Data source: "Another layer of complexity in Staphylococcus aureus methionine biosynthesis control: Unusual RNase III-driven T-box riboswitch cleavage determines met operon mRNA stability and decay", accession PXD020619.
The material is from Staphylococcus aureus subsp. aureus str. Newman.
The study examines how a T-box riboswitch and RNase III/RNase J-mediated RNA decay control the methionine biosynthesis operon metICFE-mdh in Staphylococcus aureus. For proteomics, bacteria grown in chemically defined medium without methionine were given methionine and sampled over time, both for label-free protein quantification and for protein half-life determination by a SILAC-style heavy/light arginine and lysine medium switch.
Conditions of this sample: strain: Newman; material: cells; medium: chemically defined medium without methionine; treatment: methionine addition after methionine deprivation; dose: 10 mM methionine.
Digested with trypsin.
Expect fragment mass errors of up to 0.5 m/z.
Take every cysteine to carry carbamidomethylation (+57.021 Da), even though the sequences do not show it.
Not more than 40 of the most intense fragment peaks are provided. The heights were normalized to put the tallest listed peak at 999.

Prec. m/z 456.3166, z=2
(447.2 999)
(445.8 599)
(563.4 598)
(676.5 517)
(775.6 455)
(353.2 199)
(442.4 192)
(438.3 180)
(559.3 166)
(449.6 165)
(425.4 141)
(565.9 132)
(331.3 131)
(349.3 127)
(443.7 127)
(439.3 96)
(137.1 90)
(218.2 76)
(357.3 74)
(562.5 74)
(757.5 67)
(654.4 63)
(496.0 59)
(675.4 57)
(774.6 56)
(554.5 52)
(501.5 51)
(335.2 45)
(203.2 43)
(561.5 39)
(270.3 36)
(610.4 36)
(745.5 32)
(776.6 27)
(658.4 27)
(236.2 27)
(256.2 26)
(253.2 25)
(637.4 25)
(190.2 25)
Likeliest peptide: K(+8.01)VIPIPTK(+8.01)
P(correct): 99%
Next best: none close
Mods: a heavy SILAC label on K1 and a heavy SILAC label on K8
Calculated monoisotopic mass: 910.6186 Da
Bonds covered: 5 of 7
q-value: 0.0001
Measured neutral mass: 910.619 Da
Order not shown by the fragments: P4-I5, T7-K8
Fragment assignments: 256.2 is y2; 353.2 is y3; 563.4 is y5; 676.5 is y6; 775.6 is y7; 236.2 is b2; 349.3 is b3; 137.1 is y1-H2O; 335.2 is y3-H2O; 658.4 is y6-H2O; 218.2 is b2-H2O; 331.3 is b3-H2O; 447.2 is precursor-H2O^2+; 776.6 is y7 isotope